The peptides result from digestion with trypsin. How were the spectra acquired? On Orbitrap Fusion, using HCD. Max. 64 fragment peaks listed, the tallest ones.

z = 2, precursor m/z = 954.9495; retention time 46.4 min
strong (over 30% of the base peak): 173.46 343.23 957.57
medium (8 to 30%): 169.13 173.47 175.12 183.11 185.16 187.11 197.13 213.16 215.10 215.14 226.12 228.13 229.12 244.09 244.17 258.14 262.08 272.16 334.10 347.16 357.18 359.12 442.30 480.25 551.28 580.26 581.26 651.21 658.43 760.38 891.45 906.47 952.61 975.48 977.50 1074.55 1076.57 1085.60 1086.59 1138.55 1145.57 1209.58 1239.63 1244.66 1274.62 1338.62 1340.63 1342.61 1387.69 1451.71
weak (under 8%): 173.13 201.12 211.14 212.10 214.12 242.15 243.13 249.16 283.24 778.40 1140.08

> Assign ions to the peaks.
* 187.11 = a2
* 215.10 = b2
* 343.23 = y3
* 357.18 = internal DQL
* 359.12 = internal DDQ
* 442.30 = y4
* 975.48 = y8
* 1074.55 = y9-CH4SO
* 1138.55 = y9
* 1209.58 = y10
* 1274.62 = y11-CH4SO
* 1338.62 = y11
* 1451.71 = y12

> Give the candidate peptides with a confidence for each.
VDDQLEAYEM[Oxidation]QEVPVK
Conf.: 0.99
Competing matches: none in contention

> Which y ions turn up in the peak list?
y3, y4, y8, y9, y10, y11 and y12.

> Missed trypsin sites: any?
Zero missed sites.